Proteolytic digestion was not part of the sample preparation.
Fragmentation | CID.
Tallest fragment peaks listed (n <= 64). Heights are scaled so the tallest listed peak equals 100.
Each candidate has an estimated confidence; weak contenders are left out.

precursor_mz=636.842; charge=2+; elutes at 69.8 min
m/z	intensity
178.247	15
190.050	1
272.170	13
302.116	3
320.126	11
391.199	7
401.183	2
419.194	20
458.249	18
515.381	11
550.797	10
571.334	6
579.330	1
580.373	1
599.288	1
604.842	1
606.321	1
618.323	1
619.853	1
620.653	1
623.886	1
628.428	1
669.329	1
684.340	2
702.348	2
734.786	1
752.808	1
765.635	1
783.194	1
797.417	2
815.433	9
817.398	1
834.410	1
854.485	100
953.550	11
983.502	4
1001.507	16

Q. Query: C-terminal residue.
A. R, that is, arginine.

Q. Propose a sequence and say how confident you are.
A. ATM(ox)VPSVLWPR (confidence 99%)

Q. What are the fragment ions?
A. 272.170 y(2) | 458.249 y(3) | 571.334 y(4) | 854.485 y(7) | 953.550 y(8) | 550.797 y(9)(2+) | 320.126 b(3) | 419.194 b(4) | 702.348 b(7) | 815.433 b(8) | 1001.507 b(9) | 302.116 b(3)-18 | 401.183 b(4)-18 | 684.340 b(7)-18 | 797.417 b(8)-18 | 983.502 b(9)-18 | 391.199 a(4) | 604.842 p-64(2+)

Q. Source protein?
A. Intercellular adhesion molecule 3 (ICAM3, P32942), residues 2 to 12.

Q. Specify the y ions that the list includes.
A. y2, y3, y4, y7, y8 and y9.